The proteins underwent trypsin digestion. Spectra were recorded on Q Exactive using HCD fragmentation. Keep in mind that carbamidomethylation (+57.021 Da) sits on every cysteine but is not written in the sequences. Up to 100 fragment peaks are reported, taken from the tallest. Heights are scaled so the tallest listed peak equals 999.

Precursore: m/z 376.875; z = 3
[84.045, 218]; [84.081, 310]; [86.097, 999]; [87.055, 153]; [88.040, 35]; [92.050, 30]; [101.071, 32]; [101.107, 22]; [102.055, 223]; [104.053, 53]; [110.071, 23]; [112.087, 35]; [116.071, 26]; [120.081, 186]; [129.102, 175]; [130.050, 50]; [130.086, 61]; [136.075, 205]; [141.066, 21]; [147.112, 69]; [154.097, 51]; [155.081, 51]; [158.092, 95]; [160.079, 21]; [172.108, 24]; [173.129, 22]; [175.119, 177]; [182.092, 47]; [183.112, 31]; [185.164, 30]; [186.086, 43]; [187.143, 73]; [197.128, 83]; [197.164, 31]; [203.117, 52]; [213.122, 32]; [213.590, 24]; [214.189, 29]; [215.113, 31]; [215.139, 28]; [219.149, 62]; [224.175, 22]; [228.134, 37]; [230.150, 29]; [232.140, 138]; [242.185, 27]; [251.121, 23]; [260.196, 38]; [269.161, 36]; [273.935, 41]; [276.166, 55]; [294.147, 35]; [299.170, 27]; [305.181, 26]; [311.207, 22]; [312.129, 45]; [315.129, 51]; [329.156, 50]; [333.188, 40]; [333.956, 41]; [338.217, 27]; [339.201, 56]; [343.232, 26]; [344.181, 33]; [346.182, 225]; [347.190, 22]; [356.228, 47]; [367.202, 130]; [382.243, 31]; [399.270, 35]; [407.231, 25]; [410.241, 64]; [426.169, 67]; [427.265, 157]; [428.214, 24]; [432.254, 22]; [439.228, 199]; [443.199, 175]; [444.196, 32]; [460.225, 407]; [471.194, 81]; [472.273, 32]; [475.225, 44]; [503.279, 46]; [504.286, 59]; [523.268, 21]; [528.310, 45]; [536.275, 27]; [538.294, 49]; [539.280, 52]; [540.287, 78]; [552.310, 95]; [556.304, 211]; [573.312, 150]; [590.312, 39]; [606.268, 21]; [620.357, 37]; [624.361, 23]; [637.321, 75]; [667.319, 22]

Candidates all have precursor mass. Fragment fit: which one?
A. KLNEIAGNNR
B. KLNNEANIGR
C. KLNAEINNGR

C, which is KLNAEINNGR. b and y ions matched to peaks: 4 for A, 4 for B and 9 for C.

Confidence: high, 99%
Ion assignments: 84.045 (immonium E-H2O), 84.081 (immonium K-NH3), 86.097 (immonium L/I), 87.055 (immonium N), 101.107 (a1), 102.055 (immonium E), 112.087 (immonium R-NH3), 158.092 (y1-NH3), 175.119 (y1), 186.086 (int(NA)), 214.189 (a2), 215.113 (y2-NH3), 224.175 (b2-H2O), 228.134 (int(LN)), 232.140 (y2), 242.185 (b2), 299.170 (int(LNA)), 315.129 (int(NAE)), 329.156 (y3-NH3), 338.217 (b3-H2O), 339.201 (b3-NH3), 346.182 (y3), 356.228 (b3), 399.270 (a4), 410.241 (b4-NH3), 427.265 (b4), 428.214 (int(LNAE)), 443.199 (y4-NH3), 460.225 (y4), 528.310 (a5), 538.294 (b5-H2O), 539.280 (b5-NH3), 556.304 (b5), 573.312 (y5)